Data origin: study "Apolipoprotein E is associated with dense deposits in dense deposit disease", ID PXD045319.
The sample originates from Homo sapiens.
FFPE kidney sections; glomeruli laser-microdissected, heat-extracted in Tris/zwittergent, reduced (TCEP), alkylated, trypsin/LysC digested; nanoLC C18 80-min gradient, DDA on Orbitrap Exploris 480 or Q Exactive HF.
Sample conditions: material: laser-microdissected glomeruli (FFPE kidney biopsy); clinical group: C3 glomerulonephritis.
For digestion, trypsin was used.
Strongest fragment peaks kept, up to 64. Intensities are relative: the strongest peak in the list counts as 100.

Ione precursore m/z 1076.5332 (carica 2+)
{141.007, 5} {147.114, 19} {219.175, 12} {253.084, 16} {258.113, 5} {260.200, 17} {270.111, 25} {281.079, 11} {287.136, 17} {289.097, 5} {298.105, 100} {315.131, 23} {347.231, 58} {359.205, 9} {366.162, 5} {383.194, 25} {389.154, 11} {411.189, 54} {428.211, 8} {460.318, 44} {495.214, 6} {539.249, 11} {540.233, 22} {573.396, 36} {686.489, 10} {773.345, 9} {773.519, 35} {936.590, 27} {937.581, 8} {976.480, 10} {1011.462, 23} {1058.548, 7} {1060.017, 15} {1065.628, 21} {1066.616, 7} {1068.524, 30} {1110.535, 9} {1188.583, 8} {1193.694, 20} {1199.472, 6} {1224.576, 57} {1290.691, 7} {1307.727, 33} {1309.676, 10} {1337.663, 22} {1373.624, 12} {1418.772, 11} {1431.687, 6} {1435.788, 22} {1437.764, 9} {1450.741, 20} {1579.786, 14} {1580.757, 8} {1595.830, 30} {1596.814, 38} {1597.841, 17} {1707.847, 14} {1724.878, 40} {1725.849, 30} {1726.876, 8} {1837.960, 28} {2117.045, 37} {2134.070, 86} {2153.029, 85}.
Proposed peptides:
1. QE(cam)IEC(cam)QNQEYSLLLSIK - tentative, 55%
2. something else - tentative, 45%
Neutral mass: 2151.052 Da
Assigned peaks:
y1	147.114
y2	260.200
y3	347.231
y4	460.318
y5	573.396
y6	686.489
y7	773.519
y8	936.590
y9	1065.628
y10	1193.694
y11	1307.727
y12	1435.788
y13	1595.830
y14	1724.878
y15	1837.960
b2	315.131
b3	428.211
y11-NH3	1290.691
y12-NH3	1418.772
y14-NH3	1707.847
b2-NH3	298.105
b3-NH3	411.189
b4-H2O	539.249
b4-NH3	540.233
b9-NH3	1199.472
a2	287.136
int. C(cam)Q	289.097